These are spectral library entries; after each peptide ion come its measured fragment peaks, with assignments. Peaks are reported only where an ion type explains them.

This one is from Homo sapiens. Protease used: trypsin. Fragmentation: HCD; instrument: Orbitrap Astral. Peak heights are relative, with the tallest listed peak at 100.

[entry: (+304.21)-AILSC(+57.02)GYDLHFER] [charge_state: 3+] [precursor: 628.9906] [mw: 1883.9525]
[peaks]
110.071   45 "Imm-H"
112.087   6 "Imm-R-NH3"
120.080   12 "Imm-F"
136.075   44 "Imm-Y"
175.118   33 "y1"
201.122   6 "int LS"
248.069   7 "int SC(+57.02)"
251.149   6 "int LH"
285.133   15 "int HF"
294.646   13 "y4^2"
304.162   5 "y2"
305.214   7 "tag ion"
336.119   6 "int GYD"
348.256   12 "a1"
351.188   16 "y5^2"
376.250   72 "b1"
381.124   6 "int C(+57.02)GY"
451.230   23 "y3"
461.343   8 "a2"
489.335   100 "b2"
496.151   9 "int C(+57.02)GYD"
571.264   11 "y4-NH3"
574.423   6 "a3"
588.288   14 "y4"
602.420   43 "b3"
642.272   6 "y10^2"
661.458   6 "a4"
671.439   17 "b4-H2O"
689.453   24 "b4"
701.372   46 "y5"
816.398   26 "y6"
906.507   6 "b6"
979.461   13 "y7"
1019.463   6 "y8-NH3"
1036.484   33 "y8"
1196.515   5 "y9"
1283.544   29 "y10"
1396.626   6 "y11"
Confidence: near certain, 99%

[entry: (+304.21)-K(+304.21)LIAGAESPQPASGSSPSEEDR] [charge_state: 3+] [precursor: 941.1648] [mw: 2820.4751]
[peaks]
175.118   86 "y1"
226.118   32 "int PQ"
419.189   28 "y3"
425.804   37 "b2^2"
482.349   24 "b3^2"
548.229   19 "y4"
581.899   15 "b6^2"
609.762   100 "y12^2"
680.939   13 "b8-H2O^2"
689.929   58 "b8^2"
732.313   30 "y6"
819.343   20 "y7"
850.612   30 "b2"
963.402   27 "y9"
1050.426   22 "y10"
1121.488   14 "y11"
1218.517   57 "y12"
1315.196   14 "b21-H2O^2"
1426.617   32 "y14-NH3"
1443.626   51 "y14"
1530.684   27 "y15"
1769.752   16 "y18-H2O"
1858.822   25 "y19"
Confidence: near certain, 99%

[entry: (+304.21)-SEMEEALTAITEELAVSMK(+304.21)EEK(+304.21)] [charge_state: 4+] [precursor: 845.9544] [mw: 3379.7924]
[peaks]
451.320   34 "y1"
580.363   23 "y2"
652.329   37 "b3"
680.391   65 "y6^2"
729.928   42 "y7^2"
765.447   55 "y8^2"
781.373   41 "b4"
886.506   23 "y10^2"
910.421   57 "b5"
981.453   100 "b6"
1001.552   42 "y12^2"
1094.534   34 "b7"
1359.783   21 "y6"
Confidence: near certain, 99%

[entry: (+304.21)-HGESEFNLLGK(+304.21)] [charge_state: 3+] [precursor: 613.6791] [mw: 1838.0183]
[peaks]
110.071   3 "Imm-H"
120.080   22 "Imm-F"
189.086   3 "int ES-CO"
199.071   4 "int ES-H2O"
200.138   6 "int NL-CO"
217.081   10 "int ES"
221.640   4 "b1^2"
228.133   3 "int NL"
250.150   6 "b2^2"
262.118   9 "int FN"
305.214   7 "tag ion"
314.671   21 "b3^2"
349.182   21 "b4-H2O^2"
358.187   27 "b4^2"
364.149   3 "int SEF"
375.201   3 "int FNL"
413.704   35 "b5-H2O^2"
414.279   4 "a1"
422.708   84 "b5^2"
442.272   23 "b1"
451.319   16 "y1"
487.238   4 "b6-H2O^2"
496.242   31 "b6^2"
499.294   8 "b2"
508.341   100 "y2"
544.261   9 "b7-H2O^2"
544.751   5 "b7-NH3^2"
553.263   44 "b7^2"
600.344   3 "a3"
609.805   14 "b8^2"
621.425   40 "y3"
628.338   21 "b3"
715.368   9 "b4"
734.506   6 "y4"
816.419   5 "a5"
844.412   22 "b5"
848.547   3 "y5"
991.482   7 "b6"
1105.529   7 "b7"
Confidence: near certain, 99%

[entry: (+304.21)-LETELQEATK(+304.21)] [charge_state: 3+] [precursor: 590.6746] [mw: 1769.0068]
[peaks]
230.111   5 "int QE-CO"
242.149   8 "int LQ"
258.108   9 "int QE"
305.213   11 "tag ion"
418.298   19 "b1"
451.321   44 "y1"
547.338   29 "b2"
552.366   37 "y2"
605.394   9 "y3-H2O"
623.407   20 "y3"
630.388   19 "b3-H2O"
648.390   20 "b3"
734.442   11 "y4-H2O"
749.431   10 "a4"
752.442   8 "y4"
759.417   10 "b4-H2O"
777.430   100 "b4"
890.519   26 "b5"
Confidence: near certain, 99%